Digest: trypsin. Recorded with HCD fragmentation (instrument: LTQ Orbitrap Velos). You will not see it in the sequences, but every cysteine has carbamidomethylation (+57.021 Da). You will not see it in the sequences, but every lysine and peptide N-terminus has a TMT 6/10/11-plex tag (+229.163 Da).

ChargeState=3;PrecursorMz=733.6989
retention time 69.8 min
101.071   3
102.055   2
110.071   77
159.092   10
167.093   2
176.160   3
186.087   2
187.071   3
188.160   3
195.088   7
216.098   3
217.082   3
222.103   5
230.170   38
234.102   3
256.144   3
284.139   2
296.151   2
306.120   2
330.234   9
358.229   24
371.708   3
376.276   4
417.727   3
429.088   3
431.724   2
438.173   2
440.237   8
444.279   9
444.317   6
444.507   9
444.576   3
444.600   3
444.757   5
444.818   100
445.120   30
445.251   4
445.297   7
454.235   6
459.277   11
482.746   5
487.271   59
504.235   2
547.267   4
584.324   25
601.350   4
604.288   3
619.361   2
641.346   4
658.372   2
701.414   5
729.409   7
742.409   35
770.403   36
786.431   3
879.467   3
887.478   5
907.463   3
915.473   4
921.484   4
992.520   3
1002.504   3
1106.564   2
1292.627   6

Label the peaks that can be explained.
y7	921.48
y8	992.52
y9	1106.56
y11	1292.63
b1	358.23
b2	487.27
b3	584.32
b4	770.40
b5	907.46
b5^2	454.24
b6^2	482.75
b7^2	547.27
b8^2	604.29
y2-H2O	216.10
y2-NH3	217.08
a1	330.23
a2	459.28
a4	742.41
a5	879.47
internal HG-CO	167.09
internal NA	186.09
internal GE	187.07
internal HG	195.09
internal PW-CO	256.14
internal PW	284.14
internal HGEN	438.17
Q immonium	101.07
E immonium	102.06
H immonium	110.07
W immonium	159.09
whole tag	230.17

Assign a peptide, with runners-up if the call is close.
1. QEPWHGENAKGESGQS - confident, 99%

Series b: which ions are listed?
b1, b2, b3, b4, b5, b6, b7 and b8.

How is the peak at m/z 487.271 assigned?
The peak at m/z 487.271 is b2: the first 2 residues (QE), charge 1+.

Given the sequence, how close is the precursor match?
The deviation from the calculated m/z of 733.6992 is -0.4 ppm.